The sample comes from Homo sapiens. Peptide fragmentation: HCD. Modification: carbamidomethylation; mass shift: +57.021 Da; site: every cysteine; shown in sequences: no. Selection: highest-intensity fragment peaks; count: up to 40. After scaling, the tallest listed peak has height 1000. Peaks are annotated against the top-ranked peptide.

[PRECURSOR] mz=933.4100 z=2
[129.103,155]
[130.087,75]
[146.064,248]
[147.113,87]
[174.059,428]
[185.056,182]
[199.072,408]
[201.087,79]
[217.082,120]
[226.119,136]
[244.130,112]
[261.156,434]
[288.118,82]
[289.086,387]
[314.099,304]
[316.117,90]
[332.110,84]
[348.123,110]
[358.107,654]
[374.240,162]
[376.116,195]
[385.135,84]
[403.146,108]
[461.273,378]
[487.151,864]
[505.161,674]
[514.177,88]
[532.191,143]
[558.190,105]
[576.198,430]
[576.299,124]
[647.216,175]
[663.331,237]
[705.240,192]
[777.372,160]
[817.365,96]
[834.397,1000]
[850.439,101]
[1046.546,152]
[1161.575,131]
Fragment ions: 147.113 y1 | 261.156 y2 | 374.240 y3 | 461.273 y4 | 576.299 y5 | 663.331 y6 | 777.372 y7 | 834.397 y8 | 1046.546 y10 | 1161.575 y11 | 174.059 b1 | 289.086 b2 | 376.116 b3 | 505.161 b4 | 576.198 b5 | 705.240 b6 | 129.103 y1-H2O | 130.087 y1-NH3 | 244.130 y2-NH3 | 817.365 y8-NH3 | 358.107 b3-H2O | 487.151 b4-H2O | 558.190 b5-H2O | 146.064 a1 | 348.123 a3 | 199.072 internal SE-H2O | 201.087 internal EA | 217.082 internal SE | 288.118 internal SEA | 314.099 internal DSE-H2O | 316.117 internal AED | 332.110 internal DSE | 403.146 internal DSEA
Possible peptides:
* [+42.0106]-MDSEAEDLVGNSDSLNK | 99%
Molecular formula: C74H120N20O34S
Precursor mass error: +3.1 ppm
Residues the ladder does not order: L8-V9